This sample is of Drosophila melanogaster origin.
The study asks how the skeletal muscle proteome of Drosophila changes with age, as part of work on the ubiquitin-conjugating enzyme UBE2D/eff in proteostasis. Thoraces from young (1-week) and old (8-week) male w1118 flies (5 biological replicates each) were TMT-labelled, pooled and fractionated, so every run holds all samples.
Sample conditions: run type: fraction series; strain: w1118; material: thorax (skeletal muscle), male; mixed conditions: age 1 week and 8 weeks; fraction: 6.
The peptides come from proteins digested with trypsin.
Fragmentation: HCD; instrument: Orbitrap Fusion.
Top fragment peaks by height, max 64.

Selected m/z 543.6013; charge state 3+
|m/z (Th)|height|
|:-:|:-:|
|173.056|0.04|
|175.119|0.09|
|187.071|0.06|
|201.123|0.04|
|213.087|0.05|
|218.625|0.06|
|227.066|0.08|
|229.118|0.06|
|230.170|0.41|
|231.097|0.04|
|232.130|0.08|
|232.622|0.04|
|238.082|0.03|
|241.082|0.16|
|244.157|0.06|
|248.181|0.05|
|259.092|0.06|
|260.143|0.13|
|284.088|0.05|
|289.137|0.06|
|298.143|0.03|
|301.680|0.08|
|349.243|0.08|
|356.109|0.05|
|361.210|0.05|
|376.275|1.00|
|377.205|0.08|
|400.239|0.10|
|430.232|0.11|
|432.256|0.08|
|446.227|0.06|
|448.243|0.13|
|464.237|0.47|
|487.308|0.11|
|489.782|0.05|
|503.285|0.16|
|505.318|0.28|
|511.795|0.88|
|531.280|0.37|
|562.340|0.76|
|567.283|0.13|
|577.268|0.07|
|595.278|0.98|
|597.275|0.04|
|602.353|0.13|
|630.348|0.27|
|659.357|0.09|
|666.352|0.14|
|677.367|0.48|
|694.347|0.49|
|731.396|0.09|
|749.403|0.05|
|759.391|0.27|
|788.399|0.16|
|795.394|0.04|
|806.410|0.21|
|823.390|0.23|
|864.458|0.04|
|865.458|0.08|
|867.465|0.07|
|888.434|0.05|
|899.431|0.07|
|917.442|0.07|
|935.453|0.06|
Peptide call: (tmt)-M(ox)SMVEEDGEK(tmt)
P(correct): 0.60
Other candidates: (tmt)-MSM(ox)VEEDGEK(tmt) - 0.40
These differ only in where the modification sits.
From protein: Glycogen phosphorylase (Glyp, Q9XTL9)
Position in protein: 429-438
Species: Drosophila melanogaster
Precursor neutral mass: 1627.782 Da
Labelled peaks for the first candidate: int. DG = 173.056, int. GE = 187.071, int. VE-CO = 201.123, int. VE = 229.118, tag ion = 230.170, int. EE-CO = 231.097, int. EE-H2O = 241.082, y2-H2O++ = 244.157, int. EE = 259.092, y1 = 376.275, b1 = 377.205, b2-CH4SO = 400.239, b2-H2O = 446.227, b2 = 464.237, y2-H2O = 487.308, y2 = 505.318, b3-CH4SO = 531.280, y3 = 562.340, a3 = 567.283, b3-H2O = 577.268, b3 = 595.278, b4-CH4SO = 630.348, y4-H2O = 659.357, a4 = 666.352, y4 = 677.367, b4 = 694.347, b5-CH4SO = 759.391, y5-H2O = 788.399, a5 = 795.394, y5 = 806.410, b5 = 823.390, b6-CH4SO = 888.434, y6-H2O = 917.442, y6 = 935.453